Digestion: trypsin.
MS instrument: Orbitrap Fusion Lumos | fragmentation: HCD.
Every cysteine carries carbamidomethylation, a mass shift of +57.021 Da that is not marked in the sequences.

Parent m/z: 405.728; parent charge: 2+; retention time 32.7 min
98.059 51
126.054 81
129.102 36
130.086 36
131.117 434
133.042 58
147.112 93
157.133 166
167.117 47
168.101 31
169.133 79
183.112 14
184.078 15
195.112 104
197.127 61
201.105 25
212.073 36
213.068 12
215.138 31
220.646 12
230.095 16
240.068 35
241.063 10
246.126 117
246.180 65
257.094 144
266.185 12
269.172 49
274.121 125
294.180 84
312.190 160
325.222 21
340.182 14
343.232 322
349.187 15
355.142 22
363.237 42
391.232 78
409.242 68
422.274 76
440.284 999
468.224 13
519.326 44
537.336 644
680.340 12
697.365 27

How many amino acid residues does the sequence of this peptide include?
The peptide is 7 residues long.

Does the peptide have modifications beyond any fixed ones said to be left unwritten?
Negative.

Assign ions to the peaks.
y1 at 147.112, y2 at 246.180, y3 at 343.232, y4 at 440.284, y4^2+ at 220.646, y5 at 537.336, y5^2+ at 269.172, y6 at 697.365, y6^2+ at 349.187, b2 at 274.121, b4 at 468.224, y1-H2O at 129.102, y1-NH3 at 130.086, y3-H2O at 325.222, y4-H2O at 422.274, y6-NH3 at 680.340, a2 at 246.126, int(PP-CO) at 167.117, int(PV-CO) at 169.133, int(PP) at 195.112, int(PV) at 197.127, int(PPV) at 294.180, int(CPP) at 355.142, int(PPPV) at 391.232, imm(C(cam)) at 133.042

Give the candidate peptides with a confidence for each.
1. LCPPPVK: 99%

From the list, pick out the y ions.
y1, y2, y3, y4, y5 and y6.

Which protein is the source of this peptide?
Ras-related C3 botulinum toxin substrate 1 (Rac1, P63001), residues 177 to 183 (other genes whose proteins hold it: 1).